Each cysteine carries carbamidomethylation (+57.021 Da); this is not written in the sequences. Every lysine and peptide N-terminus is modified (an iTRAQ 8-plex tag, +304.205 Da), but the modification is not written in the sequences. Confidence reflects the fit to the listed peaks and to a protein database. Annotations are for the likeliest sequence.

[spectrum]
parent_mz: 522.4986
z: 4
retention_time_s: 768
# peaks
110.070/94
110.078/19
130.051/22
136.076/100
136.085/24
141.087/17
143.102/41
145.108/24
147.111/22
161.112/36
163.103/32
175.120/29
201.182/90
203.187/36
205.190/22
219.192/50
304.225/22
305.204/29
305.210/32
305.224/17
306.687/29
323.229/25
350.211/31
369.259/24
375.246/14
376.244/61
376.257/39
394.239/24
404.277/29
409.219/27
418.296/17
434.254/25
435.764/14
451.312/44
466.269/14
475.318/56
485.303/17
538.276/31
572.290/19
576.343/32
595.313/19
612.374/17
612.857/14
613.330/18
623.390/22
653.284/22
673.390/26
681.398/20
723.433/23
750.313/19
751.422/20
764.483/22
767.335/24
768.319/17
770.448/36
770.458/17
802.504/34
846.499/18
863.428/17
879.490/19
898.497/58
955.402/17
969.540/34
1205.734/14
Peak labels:
- 175.12: y1
- 409.22: y3
- 538.28: y4
- 653.28: y5
- 767.34: y6
- 955.40: y8
- 376.24: b1
- 475.32: b2
- 612.37: b3
- 306.69: b3++
- 350.21: b4++
- 770.45: b5
- 898.50: b6
- 969.54: b7
- 595.31: b9++
- 750.31: y6-NH3
- 681.40: b4-H2O
- 110.07: immonium H
- 136.08: immonium Y
- 305.21: cleaved tag
Call: AVHSAQAYGMNDEFSR
Certainty: near certain
Formula: C82[13C]7H135N26[15N]O29S
Calculated monoisotopic mass: 2085.9845 Da
Precursor mass error: -9.2 ppm
Backbone bonds with an ion: 14 of 15

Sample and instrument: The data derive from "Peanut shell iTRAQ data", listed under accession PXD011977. Taxonomy: Arachis hypogaea. Recorded for this sample: run type: fraction series; material: shell; extract: high-pH reversed-phase peptide fraction; itraq channels: mixed treatment conditions. The proteins had been digested by trypsin. MS/MS acquired on TripleTOF 5600.